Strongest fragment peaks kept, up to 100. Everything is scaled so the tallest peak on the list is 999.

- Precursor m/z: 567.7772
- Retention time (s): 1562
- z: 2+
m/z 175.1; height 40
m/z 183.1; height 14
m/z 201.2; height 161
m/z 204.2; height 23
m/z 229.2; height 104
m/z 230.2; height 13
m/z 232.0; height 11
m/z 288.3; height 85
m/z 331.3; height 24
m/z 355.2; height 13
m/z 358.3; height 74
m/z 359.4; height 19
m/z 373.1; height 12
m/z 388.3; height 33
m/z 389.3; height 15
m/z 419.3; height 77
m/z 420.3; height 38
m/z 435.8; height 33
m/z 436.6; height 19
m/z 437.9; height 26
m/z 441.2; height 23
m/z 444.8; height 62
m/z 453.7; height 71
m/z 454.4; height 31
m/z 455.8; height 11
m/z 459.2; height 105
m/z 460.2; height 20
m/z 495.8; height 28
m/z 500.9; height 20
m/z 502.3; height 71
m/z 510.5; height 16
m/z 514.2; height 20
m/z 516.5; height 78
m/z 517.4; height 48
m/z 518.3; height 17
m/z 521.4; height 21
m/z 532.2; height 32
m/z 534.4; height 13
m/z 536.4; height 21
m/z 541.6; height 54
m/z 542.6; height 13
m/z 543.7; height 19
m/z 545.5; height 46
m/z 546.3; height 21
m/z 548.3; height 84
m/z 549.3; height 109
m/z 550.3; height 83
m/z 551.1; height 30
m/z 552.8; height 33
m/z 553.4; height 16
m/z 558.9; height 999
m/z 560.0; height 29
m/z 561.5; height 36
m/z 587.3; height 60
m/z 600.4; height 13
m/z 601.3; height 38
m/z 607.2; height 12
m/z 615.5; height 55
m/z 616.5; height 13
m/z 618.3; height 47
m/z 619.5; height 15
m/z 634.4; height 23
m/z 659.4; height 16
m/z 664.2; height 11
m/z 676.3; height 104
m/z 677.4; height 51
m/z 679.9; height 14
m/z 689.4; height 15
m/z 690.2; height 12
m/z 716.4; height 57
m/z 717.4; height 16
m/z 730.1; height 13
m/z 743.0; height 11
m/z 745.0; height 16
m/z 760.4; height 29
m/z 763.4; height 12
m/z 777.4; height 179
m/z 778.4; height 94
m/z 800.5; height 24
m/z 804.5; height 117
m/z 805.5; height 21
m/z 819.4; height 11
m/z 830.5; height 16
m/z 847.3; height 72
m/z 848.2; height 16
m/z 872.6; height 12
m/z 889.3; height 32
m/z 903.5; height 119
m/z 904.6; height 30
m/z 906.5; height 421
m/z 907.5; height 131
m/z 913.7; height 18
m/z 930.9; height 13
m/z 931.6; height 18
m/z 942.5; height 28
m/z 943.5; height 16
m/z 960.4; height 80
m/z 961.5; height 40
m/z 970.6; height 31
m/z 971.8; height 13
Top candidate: DIETQEMLR (very high, 99%)
Elemental formula: C46H79N13O18S
Precursor mass error: +1.0 ppm
Bond coverage: 7 of 8
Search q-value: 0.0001
Neutral mass: 1133.540 Da
Order not shown by the fragments: D1-I2
Peak assignments:
ion	m/z
y1	175.1
a2	201.2
b2	229.2
y2	288.3
b3	358.3
b3 isotope	359.4
y3	419.3
b4-H2O	441.2
b4	459.2
b4 isotope	460.2
y4	548.3
p-H2O++	558.9
b5	587.3
y5	676.3
y5 isotope	677.4
b6	716.4
b6 isotope	717.4
y6-NH3	760.4
y6	777.4
y6 isotope	778.4
b7	847.3
b7 isotope	848.2
y7	906.5
y7 isotope	907.5
b8-H2O	942.5
b8	960.4
b8 isotope	961.5

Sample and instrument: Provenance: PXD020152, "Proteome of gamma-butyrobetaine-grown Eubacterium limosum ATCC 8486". Sampled organism(s): Eubacterium limosum. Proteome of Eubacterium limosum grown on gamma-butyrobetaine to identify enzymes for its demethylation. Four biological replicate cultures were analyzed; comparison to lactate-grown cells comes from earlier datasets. Recorded for this sample: strain: ATCC 8486; genome: CP019962.1; material: cells; treatment: gamma-butyrobetaine as growth substrate; dose: 50 mM; medium: defined anaerobic low salt medium. Digested with trypsin. The measurements were made on Orbitrap Fusion. Expect fragment mass errors of up to 0.5 m/z.